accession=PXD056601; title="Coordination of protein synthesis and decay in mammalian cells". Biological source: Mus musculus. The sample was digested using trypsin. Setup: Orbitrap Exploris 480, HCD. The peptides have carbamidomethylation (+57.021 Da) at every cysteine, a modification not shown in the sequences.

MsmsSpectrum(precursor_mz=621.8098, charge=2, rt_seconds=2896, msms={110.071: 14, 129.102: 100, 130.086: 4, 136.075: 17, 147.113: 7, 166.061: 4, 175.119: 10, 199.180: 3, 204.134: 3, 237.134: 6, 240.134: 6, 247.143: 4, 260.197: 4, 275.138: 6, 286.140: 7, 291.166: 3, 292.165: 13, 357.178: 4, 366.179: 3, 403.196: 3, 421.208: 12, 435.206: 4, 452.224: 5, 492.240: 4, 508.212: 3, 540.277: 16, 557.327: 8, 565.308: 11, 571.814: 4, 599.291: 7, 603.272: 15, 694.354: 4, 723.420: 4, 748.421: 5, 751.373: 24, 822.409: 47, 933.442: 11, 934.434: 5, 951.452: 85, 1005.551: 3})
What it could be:
- YKEAGELYNR (confident)
PTMs: none; Chemical formula: C55H83N15O18; Mass error: +0.8 ppm; Explained intensity: 55%; Cleavages seen: 8 of 9; Source protein: Protein RRP5 homolog (Pdcd11, Q6NS46); Protein positions: 1698-1707; Species: Mus musculus; Measured neutral mass: 1241.605 Da; Residues the ladder does not order: Y8-N9
Assigned peaks:
mz,ion
136.075,immonium Y
175.119,y1
275.138,b5²⁺
292.165,b2
403.196,b3-H2O
421.208,b3
452.224,y3
492.240,b4
540.277,y9²⁺
565.308,y4
694.354,y5
751.373,y6
822.409,y7
933.442,y8-H2O
934.434,y8-NH3
951.452,y8